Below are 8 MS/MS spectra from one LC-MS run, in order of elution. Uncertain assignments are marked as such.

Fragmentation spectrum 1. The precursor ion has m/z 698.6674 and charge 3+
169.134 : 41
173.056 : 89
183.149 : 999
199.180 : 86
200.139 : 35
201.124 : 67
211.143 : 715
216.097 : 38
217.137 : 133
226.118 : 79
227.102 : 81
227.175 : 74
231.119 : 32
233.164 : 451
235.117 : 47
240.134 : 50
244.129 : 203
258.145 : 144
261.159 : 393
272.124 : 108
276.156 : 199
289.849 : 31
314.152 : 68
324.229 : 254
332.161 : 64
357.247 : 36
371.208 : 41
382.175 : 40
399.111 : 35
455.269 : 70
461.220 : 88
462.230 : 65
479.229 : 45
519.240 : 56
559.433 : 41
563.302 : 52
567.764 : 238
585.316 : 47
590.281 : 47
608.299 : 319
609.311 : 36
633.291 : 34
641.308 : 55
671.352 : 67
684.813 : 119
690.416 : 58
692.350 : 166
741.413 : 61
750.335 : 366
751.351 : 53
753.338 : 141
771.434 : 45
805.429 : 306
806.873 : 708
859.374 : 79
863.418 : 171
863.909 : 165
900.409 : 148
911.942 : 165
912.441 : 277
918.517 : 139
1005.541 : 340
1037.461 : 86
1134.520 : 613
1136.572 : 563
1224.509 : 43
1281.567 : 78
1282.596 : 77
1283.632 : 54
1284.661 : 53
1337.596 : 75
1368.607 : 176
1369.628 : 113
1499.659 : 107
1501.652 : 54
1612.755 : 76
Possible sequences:
1) N[Deamidated]GVPIIMSFPHFYQADEK (prob. 90%)
Elemental formula: C97H140N22O28S; Mass error: -5.9 ppm
Assignments: y(2) = 276.156, y(5) = 590.281, y(6) = 753.338, y(7) = 900.409, y(8) = 1037.461, y(8)^2+ = 519.240, y(9) = 1134.520, y(9)^2+ = 567.764, y(11) = 1368.607, y(11)^2+ = 684.813, y(12) = 1499.659, y(12)^2+ = 750.335, y(13) = 1612.755, y(13)^2+ = 806.873, y(14)^2+ = 863.418, y(15)^2+ = 911.942, y(15)^3+ = 608.299, b(2) = 173.056, b(3) = 272.124, y(2)-H2O = 258.145, a(3) = 244.129, int. IMS-H2O = 314.152, int. PII = 324.229, int. IMS = 332.161, int. PIIM = 455.269, int. IMSF = 479.229, y(15)^2+ isotope = 912.441

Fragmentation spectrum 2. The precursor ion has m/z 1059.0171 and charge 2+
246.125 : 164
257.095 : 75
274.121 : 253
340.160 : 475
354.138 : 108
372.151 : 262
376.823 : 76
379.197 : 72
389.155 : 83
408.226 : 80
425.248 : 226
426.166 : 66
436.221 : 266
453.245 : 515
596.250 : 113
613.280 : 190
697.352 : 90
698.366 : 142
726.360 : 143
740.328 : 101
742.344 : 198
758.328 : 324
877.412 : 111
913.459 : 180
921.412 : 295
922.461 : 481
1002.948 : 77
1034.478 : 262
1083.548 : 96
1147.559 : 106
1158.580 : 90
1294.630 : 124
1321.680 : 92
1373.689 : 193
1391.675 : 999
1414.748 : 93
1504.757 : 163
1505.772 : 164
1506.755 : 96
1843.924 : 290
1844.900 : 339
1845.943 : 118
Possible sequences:
1) LC[Carbamidomethyl]PGGQLPFLLYGTEVHTD (prob. 99%)
Elemental formula: C96H145N23O29S; Mass error: -4.9 ppm
Assignments: y(3) = 372.151, y(7) = 758.328, y(9) = 1034.478, y(10) = 1147.559, y(11) = 1294.630, y(12) = 1391.675, y(13) = 1504.757, y(17) = 1843.924, y(17)^2+ = 922.461, b(2) = 274.121, b(6) = 613.280, b(7) = 726.360, y(3)-H2O = 354.138, y(7)-H2O = 740.328, y(17)-H2O^2+ = 913.459, b(6)-NH3 = 596.250, a(2) = 246.125, a(7) = 698.366, int. PGGQ = 340.160, int. PGGQL = 453.245, y(13) isotope = 1505.772

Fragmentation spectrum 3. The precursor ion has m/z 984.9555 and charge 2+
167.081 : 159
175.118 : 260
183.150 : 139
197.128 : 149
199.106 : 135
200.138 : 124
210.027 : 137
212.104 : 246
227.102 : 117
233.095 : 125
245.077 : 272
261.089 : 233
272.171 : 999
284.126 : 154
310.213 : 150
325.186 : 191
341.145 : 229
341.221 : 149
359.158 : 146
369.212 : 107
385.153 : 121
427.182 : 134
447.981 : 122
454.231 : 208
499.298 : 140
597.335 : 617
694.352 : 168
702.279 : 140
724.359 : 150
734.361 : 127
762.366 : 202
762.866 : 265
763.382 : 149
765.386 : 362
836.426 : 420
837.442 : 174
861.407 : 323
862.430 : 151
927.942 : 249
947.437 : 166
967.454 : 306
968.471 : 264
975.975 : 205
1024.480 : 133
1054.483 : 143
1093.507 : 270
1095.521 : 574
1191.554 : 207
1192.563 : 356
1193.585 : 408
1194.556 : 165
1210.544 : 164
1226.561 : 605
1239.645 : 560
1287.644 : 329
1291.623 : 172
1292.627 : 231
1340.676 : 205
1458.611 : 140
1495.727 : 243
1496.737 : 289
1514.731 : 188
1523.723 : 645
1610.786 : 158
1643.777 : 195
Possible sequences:
1) EDLSPSIMQMAAEYVQR picked at isotope +1 (prob. 99%)
Elemental formula: C83H134N22O29S2
Assignments: y(1) = 175.118, y(5) = 694.352, y(6) = 765.386, y(7) = 836.426, y(8) = 967.454, y(9) = 1095.521, y(10) = 1226.561, y(13) = 1523.723, y(13)^2+ = 762.366, y(14) = 1610.786, y(15)^2+ = 862.430, b(2) = 245.077, b(4)-H2O = 427.182, b(7)-H2O = 724.359, y(13)^2+ isotope = 762.866

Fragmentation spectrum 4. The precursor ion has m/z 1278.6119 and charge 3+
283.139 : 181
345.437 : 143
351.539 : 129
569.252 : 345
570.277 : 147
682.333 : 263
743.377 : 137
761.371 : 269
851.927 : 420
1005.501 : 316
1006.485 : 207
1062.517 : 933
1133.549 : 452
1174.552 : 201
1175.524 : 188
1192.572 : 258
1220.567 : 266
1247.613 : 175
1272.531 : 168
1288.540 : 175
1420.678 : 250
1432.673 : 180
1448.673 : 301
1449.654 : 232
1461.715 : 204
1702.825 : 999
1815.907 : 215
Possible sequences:
1) ASSTGMIIMDNVEVPEENVLPNASSLAGPFGC[Carbamidomethyl]LNAAR picked at isotope +2 (prob. 85%)
Elemental formula: C162H263N45O56S3
Assignments: y(7) = 761.371, y(9) = 1005.501, y(10) = 1062.517, y(11) = 1133.549, y(14) = 1420.678, y(17) = 1702.825, y(17)^2+ = 851.927, y(18) = 1815.907, y(23)^2+ = 1192.572, b(12) = 1220.567, b(14) = 1448.673, y(20)-NH3^2+ = 1006.485, y(28)-H2O^2+ = 1461.715, b(8)-H2O = 743.377, int. PNA = 283.139, int. PEENV = 569.252

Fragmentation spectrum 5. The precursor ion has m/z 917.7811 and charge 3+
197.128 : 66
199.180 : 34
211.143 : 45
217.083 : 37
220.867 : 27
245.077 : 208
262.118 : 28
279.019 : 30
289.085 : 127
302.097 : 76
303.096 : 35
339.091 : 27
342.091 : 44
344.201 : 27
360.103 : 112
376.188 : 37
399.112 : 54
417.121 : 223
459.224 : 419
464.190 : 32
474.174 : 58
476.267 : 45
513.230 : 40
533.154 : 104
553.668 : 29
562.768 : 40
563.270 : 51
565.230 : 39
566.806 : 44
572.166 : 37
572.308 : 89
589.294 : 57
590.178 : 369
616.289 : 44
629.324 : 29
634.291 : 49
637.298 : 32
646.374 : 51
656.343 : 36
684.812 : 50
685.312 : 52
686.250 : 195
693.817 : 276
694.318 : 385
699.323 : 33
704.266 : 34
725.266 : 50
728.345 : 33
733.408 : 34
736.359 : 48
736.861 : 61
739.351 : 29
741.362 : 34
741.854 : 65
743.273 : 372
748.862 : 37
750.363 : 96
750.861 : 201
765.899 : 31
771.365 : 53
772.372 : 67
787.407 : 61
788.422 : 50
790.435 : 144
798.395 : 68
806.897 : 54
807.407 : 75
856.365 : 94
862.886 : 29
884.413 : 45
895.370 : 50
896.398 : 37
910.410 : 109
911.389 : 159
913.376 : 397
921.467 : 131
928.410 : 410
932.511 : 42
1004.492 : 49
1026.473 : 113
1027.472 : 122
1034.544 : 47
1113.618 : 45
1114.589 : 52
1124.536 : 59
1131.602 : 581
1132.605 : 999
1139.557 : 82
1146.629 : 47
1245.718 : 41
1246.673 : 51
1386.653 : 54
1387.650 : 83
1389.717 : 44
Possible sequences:
1) QAFHEDTVPVFDLLILGIGPDGHTC[Carbamidomethyl] (prob. 99%)
Elemental formula: C124H187N31O38S; Mass error: -5.8 ppm
Assignments: y(4) = 474.174, y(6) = 686.250, y(7) = 743.273, y(8) = 856.365, y(9) = 913.376, y(10) = 1026.473, y(11) = 1139.557, b(8) = 928.410, b(9)^2+ = 513.230, b(10) = 1124.536, b(10)^2+ = 562.768, b(12) = 1386.653, b(12)^2+ = 693.817, b(13)^2+ = 750.363, b(14)^2+ = 806.897, y(7)-H2O = 725.266, y(9)-H2O = 895.370, b(8)-H2O = 910.410, b(8)-NH3 = 911.389, b(12)-H2O^2+ = 684.812, b(12)-NH3^2+ = 685.312, b(13)-H2O^2+ = 741.362, b(13)-NH3^2+ = 741.854, b(14)-NH3^2+ = 798.395, int. PVFD = 459.224, int. PVFDL = 572.308, b(10)^2+ isotope = 563.270, b(12)^2+ isotope = 694.318, y(10) isotope = 1027.472, b(12) isotope = 1387.650

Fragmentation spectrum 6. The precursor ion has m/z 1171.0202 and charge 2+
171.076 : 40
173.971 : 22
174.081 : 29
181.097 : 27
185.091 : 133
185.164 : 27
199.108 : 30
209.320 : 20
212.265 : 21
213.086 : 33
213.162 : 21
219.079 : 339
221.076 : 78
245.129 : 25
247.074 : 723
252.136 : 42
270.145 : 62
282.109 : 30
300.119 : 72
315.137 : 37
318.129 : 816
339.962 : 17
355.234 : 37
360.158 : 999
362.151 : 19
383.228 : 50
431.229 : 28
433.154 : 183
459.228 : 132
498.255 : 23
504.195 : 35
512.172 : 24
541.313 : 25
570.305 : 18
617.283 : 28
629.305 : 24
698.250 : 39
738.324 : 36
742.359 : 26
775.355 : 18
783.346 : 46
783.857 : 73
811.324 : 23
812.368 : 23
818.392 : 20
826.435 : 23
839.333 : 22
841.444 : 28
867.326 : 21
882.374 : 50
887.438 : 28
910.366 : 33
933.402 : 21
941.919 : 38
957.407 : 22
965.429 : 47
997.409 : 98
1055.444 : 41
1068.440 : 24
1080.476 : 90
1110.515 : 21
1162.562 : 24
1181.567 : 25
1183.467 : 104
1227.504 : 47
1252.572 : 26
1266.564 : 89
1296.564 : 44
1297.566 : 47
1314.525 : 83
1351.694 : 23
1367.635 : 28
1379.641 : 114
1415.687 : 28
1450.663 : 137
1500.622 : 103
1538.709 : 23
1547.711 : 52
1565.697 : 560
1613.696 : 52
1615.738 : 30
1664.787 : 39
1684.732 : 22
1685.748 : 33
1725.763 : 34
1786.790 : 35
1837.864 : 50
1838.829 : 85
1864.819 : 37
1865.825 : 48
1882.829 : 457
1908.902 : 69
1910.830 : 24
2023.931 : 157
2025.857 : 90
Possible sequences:
1) DMLVPTALWSGDHDWLADPSD (prob. 99%)
Elemental formula: C104H149N25O35S; Mass error: -4.7 ppm
Assignments: y(2) = 221.076, y(3) = 318.129, y(4) = 433.154, y(5) = 504.195, y(6) = 617.283, y(9) = 1055.444, y(11) = 1227.504, y(12) = 1314.525, y(13) = 1500.622, y(14) = 1613.696, y(15) = 1684.732, y(17) = 1882.829, y(17)^2+ = 941.919, b(2) = 247.074, b(3) = 360.158, b(4) = 459.228, b(8) = 841.444, b(14) = 1538.709, b(16) = 1837.864, b(17) = 1908.902, b(18) = 2023.931, y(3)-H2O = 300.119, y(17)-H2O = 1864.819, a(2) = 219.079, int. PT-H2O = 181.097, int. PS = 185.091, int. LV-CO = 185.164, int. PT = 199.108, int. DP = 213.086, int. LV = 213.162, int. PTA-H2O = 252.136, int. PTA = 270.145, int. PTAL = 383.228, y(15) isotope = 1685.748, y(17)-H2O isotope = 1865.825

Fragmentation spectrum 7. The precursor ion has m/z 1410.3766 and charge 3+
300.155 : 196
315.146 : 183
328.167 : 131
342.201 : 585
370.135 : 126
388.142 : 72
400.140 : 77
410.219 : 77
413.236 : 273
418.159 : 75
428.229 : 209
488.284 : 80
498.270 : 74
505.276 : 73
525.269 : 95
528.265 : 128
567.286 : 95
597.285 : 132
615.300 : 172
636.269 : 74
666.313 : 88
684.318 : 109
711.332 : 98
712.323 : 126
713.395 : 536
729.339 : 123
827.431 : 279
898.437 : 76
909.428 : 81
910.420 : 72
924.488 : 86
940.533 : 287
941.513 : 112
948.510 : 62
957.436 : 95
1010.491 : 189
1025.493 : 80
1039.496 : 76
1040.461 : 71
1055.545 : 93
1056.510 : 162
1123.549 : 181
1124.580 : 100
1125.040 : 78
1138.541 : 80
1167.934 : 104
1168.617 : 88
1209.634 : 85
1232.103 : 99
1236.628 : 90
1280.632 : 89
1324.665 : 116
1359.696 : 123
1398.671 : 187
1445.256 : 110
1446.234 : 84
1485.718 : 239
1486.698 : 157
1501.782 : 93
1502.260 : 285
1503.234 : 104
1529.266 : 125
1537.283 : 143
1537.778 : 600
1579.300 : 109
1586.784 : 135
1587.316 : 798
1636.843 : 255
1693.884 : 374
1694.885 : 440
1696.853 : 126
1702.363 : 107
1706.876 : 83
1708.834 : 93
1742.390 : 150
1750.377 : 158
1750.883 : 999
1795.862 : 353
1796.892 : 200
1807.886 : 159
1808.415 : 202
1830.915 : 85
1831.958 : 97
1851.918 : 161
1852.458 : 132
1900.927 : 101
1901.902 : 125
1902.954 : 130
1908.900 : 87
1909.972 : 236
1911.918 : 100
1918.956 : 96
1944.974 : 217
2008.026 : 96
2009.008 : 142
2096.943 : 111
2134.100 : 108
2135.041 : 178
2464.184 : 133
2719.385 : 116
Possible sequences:
1) DLIADSNPMVVANAVAALSEISESHPNSN[Deamidated]LLDLNPQNINK (prob. 50%)
2) DLIADSNPMVVANAVAALSEISESHPN[Deamidated]SNLLDLNPQNINK (prob. 40%)
Assignments (first sequence): y(4) = 488.284, y(6) = 713.395, y(7) = 827.431, y(8) = 940.533, y(9) = 1055.545, y(10) = 1168.617, y(15) = 1694.885, y(16) = 1831.958, y(17) = 1918.956, y(19) = 2135.041, y(20)^2+ = 1124.580, y(22) = 2464.184, y(24)^2+ = 1324.665, y(25) = 2719.385, y(27)^2+ = 1445.256, y(28)^2+ = 1502.260, y(29)^2+ = 1537.778, y(30)^2+ = 1587.316, y(31)^2+ = 1636.843, y(32)^2+ = 1702.363, y(33)^2+ = 1750.883, y(34)^2+ = 1807.886, b(3) = 342.201, b(4) = 413.236, b(5) = 528.265, b(6) = 615.300, b(7) = 729.339, b(9) = 957.436, b(10) = 1056.510, y(17)-H2O = 1900.927, y(17)-NH3 = 1901.902, y(23)-NH3^2+ = 1280.632, y(29)-NH3^2+ = 1529.266, y(33)-NH3^2+ = 1742.390, b(6)-H2O = 597.285, b(7)-H2O = 711.332, b(7)-NH3 = 712.323, b(10)-NH3 = 1039.496, b(11)-NH3 = 1138.541, b(31)-NH3^2+ = 1579.300, b(34)-NH3^2+ = 1750.377, int. IAD = 300.155, int. PMV = 328.167, int. PQNIN = 567.286

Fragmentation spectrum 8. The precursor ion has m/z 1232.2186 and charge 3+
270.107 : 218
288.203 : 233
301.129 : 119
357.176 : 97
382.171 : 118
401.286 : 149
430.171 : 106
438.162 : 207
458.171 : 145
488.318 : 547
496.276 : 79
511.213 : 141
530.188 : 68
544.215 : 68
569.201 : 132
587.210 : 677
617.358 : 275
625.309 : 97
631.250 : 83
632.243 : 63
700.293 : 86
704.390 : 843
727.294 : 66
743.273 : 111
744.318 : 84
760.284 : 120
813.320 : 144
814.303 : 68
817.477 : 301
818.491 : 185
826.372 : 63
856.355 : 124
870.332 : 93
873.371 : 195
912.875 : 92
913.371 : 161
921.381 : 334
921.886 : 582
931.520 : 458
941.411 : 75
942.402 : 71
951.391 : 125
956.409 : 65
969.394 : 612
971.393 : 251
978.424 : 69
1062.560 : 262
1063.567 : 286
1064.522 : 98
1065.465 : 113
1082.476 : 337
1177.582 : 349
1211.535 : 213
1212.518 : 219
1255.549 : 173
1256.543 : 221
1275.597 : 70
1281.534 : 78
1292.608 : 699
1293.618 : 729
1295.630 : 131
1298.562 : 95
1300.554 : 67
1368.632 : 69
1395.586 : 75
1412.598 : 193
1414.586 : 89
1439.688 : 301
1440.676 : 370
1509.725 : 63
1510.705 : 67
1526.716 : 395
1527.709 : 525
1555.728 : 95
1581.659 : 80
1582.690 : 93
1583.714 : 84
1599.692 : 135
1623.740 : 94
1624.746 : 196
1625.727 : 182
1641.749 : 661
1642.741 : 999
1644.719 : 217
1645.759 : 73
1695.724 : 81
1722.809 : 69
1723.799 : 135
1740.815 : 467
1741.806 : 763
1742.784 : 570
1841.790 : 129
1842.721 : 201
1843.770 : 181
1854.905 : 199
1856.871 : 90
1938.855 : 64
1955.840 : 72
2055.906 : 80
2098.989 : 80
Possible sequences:
1) GPDGMEPEGVIESNWNEIVDSFDDMNLSESLLR (prob. 99%)
Elemental formula: C157H240N40O59S2; Mass error: -3.0 ppm
Assignments: y(2) = 288.203, y(3) = 401.286, y(4) = 488.318, y(5) = 617.358, y(6) = 704.390, y(7) = 817.477, y(8) = 931.520, y(9) = 1062.560, y(10) = 1177.582, y(11) = 1292.608, y(12) = 1439.688, y(13) = 1526.716, y(14) = 1641.749, y(15) = 1740.815, b(3) = 270.107, b(5) = 458.171, b(6) = 587.210, b(8) = 813.320, b(9) = 870.332, b(10) = 969.394, b(11) = 1082.476, b(12) = 1211.535, b(13) = 1298.562, b(14) = 1412.598, b(17) = 1841.790, y(11)-NH3 = 1275.597, y(14)-H2O = 1623.740, y(14)-NH3 = 1624.746, y(15)-H2O = 1722.809, y(15)-NH3 = 1723.799, b(6)-H2O = 569.201, b(10)-H2O = 951.391, b(14)-NH3 = 1395.586, b(15)-NH3 = 1581.659, b(16)-NH3 = 1695.724, int. NW = 301.129, int. NEI = 357.176, int. WNE = 430.171, int. PEGVI = 496.276, int. PDGME = 530.188, int. NWNE = 544.215, y(9) isotope = 1063.567, y(11) isotope = 1293.618, y(13) isotope = 1527.709, y(14) isotope = 1642.741, y(15) isotope = 1741.806

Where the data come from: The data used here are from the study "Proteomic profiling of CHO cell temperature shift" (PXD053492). The specimen is from Cricetulus griseus. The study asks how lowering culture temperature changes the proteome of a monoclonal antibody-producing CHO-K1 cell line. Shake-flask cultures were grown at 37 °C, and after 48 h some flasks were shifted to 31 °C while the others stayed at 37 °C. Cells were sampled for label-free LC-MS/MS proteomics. Proteins were digested with trypsin. Setup: Orbitrap Eclipse, HCD.